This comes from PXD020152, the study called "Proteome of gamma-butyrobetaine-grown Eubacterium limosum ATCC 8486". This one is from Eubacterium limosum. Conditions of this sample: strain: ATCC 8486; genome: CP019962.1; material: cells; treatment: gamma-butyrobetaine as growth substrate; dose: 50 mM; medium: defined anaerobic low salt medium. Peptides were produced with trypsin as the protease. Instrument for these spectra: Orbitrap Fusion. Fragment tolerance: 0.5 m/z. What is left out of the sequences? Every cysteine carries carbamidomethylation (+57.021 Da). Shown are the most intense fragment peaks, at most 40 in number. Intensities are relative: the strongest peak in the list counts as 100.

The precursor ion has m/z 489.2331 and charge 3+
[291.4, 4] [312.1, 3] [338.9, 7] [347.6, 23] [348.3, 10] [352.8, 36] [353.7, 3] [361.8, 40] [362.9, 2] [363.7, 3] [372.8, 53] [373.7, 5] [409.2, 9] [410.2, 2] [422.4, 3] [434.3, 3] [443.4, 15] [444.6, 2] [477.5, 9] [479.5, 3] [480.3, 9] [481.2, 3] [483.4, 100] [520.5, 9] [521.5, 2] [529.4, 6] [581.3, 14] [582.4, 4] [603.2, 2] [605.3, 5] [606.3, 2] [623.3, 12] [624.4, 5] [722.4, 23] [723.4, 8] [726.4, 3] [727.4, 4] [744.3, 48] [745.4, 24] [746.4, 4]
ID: DKYDTVYTAFDK (prob. 99%)
PTMs: none | Elemental formula: C67H96N14O23 | Theoretical neutral mass: 1464.6773 Da | Bonds covered: 5 of 11 | Order taken from the database: D1-T5, F10-K12
Peak identities:
[291.4, 4][unknown] [312.1, 3][b5++] [338.9, 7][unknown] [347.6, 23][unknown] [348.3, 10][unknown] [352.8, 36][b6-H2O++] [353.7, 3][unknown] [361.8, 40][b6++] [362.9, 2][unknown] [363.7, 3][y6-H2O++] [372.8, 53][y6++] [373.7, 5][unknown] [409.2, 9][y3] [410.2, 2][y3 13C] [422.4, 3][y7++] [434.3, 3][unknown] [443.4, 15][b7++] [444.6, 2][unknown] [477.5, 9][unknown] [479.5, 3][unknown] [480.3, 9][y4] [481.2, 3][y4 13C] [483.4, 100][precursor-H2O+++] [520.5, 9][b9-H2O++] [521.5, 2][unknown] [529.4, 6][b9++] [581.3, 14][y5] [582.4, 4][y5 13C] [603.2, 2][unknown] [605.3, 5][b5-H2O] [606.3, 2][b5-H2O 13C] [623.3, 12][b5] [624.4, 5][b5 13C] [722.4, 23][b6] [723.4, 8][b6 13C] [726.4, 3][unknown] [727.4, 4][unknown] [744.3, 48][y6] [745.4, 24][y6 13C] [746.4, 4][unknown]